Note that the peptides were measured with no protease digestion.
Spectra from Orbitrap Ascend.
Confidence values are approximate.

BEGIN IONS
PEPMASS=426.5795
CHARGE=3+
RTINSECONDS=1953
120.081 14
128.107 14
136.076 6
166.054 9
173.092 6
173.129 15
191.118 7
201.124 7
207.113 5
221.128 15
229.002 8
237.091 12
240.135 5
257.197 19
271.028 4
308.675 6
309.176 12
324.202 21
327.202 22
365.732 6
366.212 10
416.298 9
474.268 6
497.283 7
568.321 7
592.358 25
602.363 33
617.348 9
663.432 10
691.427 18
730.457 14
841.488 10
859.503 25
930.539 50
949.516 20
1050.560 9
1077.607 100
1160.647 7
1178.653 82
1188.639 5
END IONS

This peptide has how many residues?
Its length is 11 residues.

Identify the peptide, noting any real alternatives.
VTFAEKGELRK (near certain)

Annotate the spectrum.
{"y3": 416.298, "y5": 602.363, "y6": 730.457, "y6(2+)": 365.732, "y7": 859.503, "y8": 930.539, "y9": 1077.607, "y10": 1178.653, "b2": 201.124, "y7-H2O": 841.488, "y10-H2O": 1160.647, "a2": 173.129, "immonium F": 120.081}

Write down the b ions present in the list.
b2.